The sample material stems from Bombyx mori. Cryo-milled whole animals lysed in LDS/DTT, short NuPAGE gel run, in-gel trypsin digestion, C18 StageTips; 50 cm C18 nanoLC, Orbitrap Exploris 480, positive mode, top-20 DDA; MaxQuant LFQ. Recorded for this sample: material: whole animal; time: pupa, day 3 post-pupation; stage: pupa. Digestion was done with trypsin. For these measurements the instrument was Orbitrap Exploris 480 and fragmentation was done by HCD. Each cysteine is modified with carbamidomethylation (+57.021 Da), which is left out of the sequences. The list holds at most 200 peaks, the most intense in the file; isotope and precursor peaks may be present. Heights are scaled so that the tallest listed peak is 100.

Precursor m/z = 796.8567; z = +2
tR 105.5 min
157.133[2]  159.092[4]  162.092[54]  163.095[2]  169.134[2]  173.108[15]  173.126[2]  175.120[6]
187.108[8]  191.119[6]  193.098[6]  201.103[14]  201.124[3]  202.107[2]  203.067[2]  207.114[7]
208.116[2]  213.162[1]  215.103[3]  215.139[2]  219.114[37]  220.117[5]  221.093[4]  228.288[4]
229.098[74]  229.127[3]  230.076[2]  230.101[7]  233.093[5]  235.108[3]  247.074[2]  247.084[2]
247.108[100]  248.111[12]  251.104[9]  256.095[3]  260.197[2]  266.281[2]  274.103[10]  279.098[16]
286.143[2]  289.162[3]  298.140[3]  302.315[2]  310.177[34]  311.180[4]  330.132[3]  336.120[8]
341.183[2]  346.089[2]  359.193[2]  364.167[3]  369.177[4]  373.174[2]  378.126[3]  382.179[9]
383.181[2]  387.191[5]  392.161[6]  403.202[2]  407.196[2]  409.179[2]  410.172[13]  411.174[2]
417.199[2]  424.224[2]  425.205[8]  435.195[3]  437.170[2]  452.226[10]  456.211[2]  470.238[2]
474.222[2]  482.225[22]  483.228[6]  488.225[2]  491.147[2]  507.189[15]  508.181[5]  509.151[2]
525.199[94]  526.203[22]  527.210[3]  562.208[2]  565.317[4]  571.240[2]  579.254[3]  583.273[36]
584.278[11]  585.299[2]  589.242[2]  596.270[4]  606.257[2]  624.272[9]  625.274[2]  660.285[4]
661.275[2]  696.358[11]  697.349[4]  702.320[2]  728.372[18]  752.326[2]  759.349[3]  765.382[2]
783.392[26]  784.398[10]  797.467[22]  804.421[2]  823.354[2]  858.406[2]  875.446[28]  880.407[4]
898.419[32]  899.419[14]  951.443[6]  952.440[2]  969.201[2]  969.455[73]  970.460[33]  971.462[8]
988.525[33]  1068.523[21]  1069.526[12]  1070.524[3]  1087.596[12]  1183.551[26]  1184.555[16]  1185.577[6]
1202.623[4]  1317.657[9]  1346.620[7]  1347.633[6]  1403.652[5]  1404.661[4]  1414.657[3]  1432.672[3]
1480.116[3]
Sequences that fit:
* (ac)-FGYDVADSLTGDYK [good]
Chemical formula: C72H101N15O26 | Calculated mass: 1591.7042 Da | Precursor mass error: -3.4 ppm | Backbone bonds with an ion: 12 of 13 | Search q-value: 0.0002
Identified fragments: y(2) +YK (310.177) | y(3) +D (425.205) | y(4) +G (482.225) | y(5) +T (583.273) | y(6) +L (696.358) | y(7) +S (783.392) | y(8) +D (898.419) | y(9) +A (969.455) | y(10) +V (1068.523) | y(11) +D (1183.551) | y(12) +Y (1346.620) | y(13)++ +G (702.320) | b(2) +(ac)-FG (247.108) | b(3) +Y (410.172) | b(4) +D (525.199) | b(5) +V (624.272) | y(3)-H2O (407.196) | y(7)-H2O (765.382) | y(8)-H2O (880.407) | y(9)-H2O (951.443) | b(2)-H2O (229.098) | b(3)-H2O (392.161) | b(4)-H2O (507.189) | b(5)-H2O (606.257) | a(1) (162.092) | a(2) (219.114) | a(3) (382.179) | a(5) (596.270) | internal DV-CO (187.108) | internal GY-CO (193.098) | internal SL (201.124) | internal DS (203.067) | internal DV (215.103) | internal LT (215.139) | internal GY (221.093) | internal YD-CO (251.104) | internal ADS-H2O (256.095) | internal ADS (274.103) | internal YD (279.098) | internal DVA (286.143) | internal GYD (336.120) | internal SLTG (359.193) | internal VADS (373.174) | internal ADSL (387.191) | internal DSLT (417.199) | internal TGDY (437.170) | a(1) M+1 (163.095) | a(2) M+1 (220.117) | b(2)-H2O M+1 (230.101) | b(2) M+1 (248.111) | y(2) M+1 (311.180) | a(3) M+1 (383.181) | b(3) M+1 (411.174) | y(4) M+1 (483.228) | b(4) M+1 (526.203) | b(4) M+2 (527.210) | y(5) M+1 (584.278) | b(5) M+1 (625.274) | y(7) M+1 (784.398) | y(8) M+1 (899.419) | y(9)-H2O M+1 (952.440) | y(9) M+1 (970.460) | y(9) M+2 (971.462) | y(10) M+1 (1069.526) | y(10) M+2 (1070.524) | y(11) M+1 (1184.555) | y(12) M+1 (1347.633)